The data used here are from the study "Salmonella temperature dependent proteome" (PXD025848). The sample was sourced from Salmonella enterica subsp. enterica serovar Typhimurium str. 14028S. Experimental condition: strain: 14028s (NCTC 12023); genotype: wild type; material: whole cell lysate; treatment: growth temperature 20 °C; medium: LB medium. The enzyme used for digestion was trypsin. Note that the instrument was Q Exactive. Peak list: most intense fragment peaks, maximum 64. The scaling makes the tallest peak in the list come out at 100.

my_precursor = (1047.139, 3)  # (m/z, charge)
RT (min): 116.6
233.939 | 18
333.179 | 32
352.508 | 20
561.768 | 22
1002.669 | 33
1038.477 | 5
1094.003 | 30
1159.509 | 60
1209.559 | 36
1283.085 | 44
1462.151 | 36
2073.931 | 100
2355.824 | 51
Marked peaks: y3 +GEK 333.18 | y21 2073.93 | y22²⁺ +L 1094.00 | y23²⁺ +M 1159.51
Candidate: AFGGGADFVMLGGMLAGHEESGGSVVEEN[Deamidated]GEK, 0.50
Precursor neutral mass: 3138.395 Da